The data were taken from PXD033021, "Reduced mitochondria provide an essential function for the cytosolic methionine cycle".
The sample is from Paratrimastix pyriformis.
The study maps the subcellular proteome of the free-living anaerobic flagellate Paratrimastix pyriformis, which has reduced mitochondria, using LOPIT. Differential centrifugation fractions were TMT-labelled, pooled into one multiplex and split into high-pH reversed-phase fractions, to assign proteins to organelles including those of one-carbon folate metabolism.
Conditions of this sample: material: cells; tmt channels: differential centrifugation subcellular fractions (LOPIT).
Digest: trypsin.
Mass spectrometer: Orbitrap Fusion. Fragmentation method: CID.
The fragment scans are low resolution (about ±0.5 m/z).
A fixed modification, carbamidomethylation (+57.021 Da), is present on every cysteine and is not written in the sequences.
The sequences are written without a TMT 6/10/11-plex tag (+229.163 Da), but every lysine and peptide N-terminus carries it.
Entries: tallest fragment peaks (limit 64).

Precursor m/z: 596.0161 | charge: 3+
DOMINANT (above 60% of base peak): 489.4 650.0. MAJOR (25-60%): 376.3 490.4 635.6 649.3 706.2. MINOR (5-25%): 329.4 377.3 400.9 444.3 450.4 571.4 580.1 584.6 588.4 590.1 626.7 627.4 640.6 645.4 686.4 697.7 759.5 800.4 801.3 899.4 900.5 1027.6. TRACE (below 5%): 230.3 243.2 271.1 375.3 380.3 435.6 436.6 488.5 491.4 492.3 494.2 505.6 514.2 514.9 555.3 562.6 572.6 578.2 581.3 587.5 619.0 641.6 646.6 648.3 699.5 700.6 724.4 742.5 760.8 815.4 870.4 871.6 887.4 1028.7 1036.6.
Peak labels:
m/z 376.3: y1+
m/z 489.4: y2+
m/z 588.4: y3+
m/z 645.4: y4+
m/z 759.5: y5+
m/z 380.3: y5++
m/z 444.3: y6++
m/z 329.4: b1+
m/z 555.3: b3+
m/z 686.4: b4+
m/z 800.4: b5+
m/z 899.4: b6+
m/z 450.4: b6++
m/z 1027.6: b7+
m/z 514.2: b7++
m/z 649.3: b10++
m/z 706.2: b11++
m/z 627.4: y4-H2O+
m/z 742.5: y5-NH3+
m/z 571.4: b8++ or y3-NH3+
m/z 590.1: precursor-H2O+++
m/z 377.3: y1+ 13C
m/z 490.4: y2+ 13C
m/z 801.3: b5+ 13C
m/z 900.5: b6+ 13C
Assignment: VPEMNVQNGVLK [99%]
Molecular formula: C73[13C]8H138N18[15N]2O22S | Precursor error: +2.3 ppm | Intensity explained: 63% | Bond coverage: 10 of 11 | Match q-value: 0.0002 | Observed mass: 1785.026 Da